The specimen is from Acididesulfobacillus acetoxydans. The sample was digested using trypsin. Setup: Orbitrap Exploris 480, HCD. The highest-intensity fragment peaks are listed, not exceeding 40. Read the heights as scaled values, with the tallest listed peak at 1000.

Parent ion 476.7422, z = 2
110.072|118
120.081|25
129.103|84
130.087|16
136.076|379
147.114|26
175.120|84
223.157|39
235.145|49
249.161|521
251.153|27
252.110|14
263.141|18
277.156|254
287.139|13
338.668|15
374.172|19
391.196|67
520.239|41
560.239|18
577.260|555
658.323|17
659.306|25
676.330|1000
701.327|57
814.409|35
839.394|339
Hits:
1. IYVGESER (confident, 99%)
Mods: none; Monoisotopic mass: 951.4662 Da; Precursor mass error: +3.9 ppm; Explained intensity: 89%; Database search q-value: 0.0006; Precursor neutral mass: 951.470 Da; Order taken from the database: S6-E7
Ions assigned: 676.330: y6, 577.260: y5, 249.161: a2, 136.076: immonium Y, 839.394: y7, 277.156: b2, 175.120: y1, 391.196: y3, 235.145: int YV-CO, 520.239: y4, 659.306: y6-NH3, 374.172: y3-NH3, 263.141: int YV, 560.239: y5-NH3, 658.323: y6-H2O, 338.668: y6++, 252.110: y4-NH3++, 287.139: y2-NH3